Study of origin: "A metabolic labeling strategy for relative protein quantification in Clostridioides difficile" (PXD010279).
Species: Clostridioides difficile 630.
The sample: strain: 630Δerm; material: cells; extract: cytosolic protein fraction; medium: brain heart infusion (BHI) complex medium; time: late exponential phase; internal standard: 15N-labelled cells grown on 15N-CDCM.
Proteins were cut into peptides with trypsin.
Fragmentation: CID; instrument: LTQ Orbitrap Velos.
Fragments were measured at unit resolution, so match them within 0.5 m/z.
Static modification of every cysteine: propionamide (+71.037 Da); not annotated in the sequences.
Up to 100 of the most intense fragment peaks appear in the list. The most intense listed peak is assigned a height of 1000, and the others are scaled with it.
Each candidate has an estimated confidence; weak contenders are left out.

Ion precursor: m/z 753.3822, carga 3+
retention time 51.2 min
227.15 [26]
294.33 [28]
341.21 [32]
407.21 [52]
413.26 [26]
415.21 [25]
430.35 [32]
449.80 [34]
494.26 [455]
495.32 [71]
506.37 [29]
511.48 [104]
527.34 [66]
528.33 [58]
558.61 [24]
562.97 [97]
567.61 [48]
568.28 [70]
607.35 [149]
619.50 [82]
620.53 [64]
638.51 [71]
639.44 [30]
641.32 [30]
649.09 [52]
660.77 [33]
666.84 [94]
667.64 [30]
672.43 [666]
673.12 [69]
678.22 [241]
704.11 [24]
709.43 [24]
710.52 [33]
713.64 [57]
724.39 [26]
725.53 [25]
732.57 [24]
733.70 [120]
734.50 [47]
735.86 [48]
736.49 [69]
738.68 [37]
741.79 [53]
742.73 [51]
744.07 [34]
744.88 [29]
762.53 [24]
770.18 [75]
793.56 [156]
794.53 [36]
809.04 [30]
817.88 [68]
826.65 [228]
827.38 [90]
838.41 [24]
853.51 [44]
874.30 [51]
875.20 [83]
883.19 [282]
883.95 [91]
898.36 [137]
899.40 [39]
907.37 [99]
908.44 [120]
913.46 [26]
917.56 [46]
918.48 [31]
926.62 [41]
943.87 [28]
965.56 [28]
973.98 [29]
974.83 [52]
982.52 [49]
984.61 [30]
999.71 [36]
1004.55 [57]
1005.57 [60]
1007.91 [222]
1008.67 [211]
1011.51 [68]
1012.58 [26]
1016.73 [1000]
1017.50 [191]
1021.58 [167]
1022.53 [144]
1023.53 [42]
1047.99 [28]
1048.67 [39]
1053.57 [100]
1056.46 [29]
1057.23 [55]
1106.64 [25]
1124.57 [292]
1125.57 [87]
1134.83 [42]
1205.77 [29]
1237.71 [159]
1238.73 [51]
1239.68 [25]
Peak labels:
407.21: y3
494.26: y4
607.35: y5
736.49: y6
793.56: y7
907.37: y8
1021.58: y9
511.48: y9++
1016.73: y19++
227.15: b2
853.51: b8
982.52: b9
1053.57: b10
527.34: b10++
1124.57: b11
562.97: b11++
1237.71: b12
619.50: b12++
733.70: b14++
826.65: b16++
883.19: b17++
495.32: y4 isotope
794.53: y7 isotope
1125.57: b11 isotope
1238.73: b12 isotope
Candidate: IIPNEASQEAALNNGEISLM(ox)K (confidence 99%)
Monoisotopic mass: 2257.1260 Da; Matched intensity: 46%; Bond coverage: 12 of 20; Protein's organism: Clostridioides difficile